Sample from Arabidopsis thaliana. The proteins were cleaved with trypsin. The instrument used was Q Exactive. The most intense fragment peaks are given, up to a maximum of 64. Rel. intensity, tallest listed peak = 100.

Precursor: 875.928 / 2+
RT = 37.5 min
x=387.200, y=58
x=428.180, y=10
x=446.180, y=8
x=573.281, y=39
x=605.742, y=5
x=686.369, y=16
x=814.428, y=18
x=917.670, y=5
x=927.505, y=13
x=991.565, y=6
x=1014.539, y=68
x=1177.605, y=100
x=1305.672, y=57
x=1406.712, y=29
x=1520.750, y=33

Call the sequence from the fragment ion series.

Precursor (2+) at m/z 875.928: neutral mass 1749.841 Da.

y fragments, read from the C-terminus, starting with one water and one proton (19.018):
y? 387.200: +368.182 = a gap, left open
y? 573.281: +186.081 = W
y? 686.369: +113.088 = L/I
y? 814.428: +128.059 = Q
y? 927.505: +113.077 = L/I
y? 1014.539: +87.034 = S
y? 1177.605: +163.066 = Y
y? 1305.672: +128.067 = Q
y? 1406.712: +101.040 = T
y? 1520.750: +114.038 = N
Mass difference, last y ion to MH+: 230.10 = tentatively E + T, or M + V, order unknown

That gives [230.10 Da]NTQYSLQLW[368.182 Da]; these steps do not settle the rest. Mass does not tell L from I, so L stands for either.

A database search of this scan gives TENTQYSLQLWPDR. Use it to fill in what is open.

- TE: calculated 230.090, observed 230.10
- PDR: calculated 368.181, observed 368.182
The whole peptide comes to 1749.832 Da, against 1749.841 measured.

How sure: 99%
Labelled peaks:
- y3, 387.20
- y4, 573.28
- y5, 686.37
- y6, 814.43
- y7, 927.51
- y8, 1014.54
- y9, 1177.61
- y10, 1305.67
- y11, 1406.71
- y12, 1520.75
- b4, 446.18
- b4-H2O, 428.18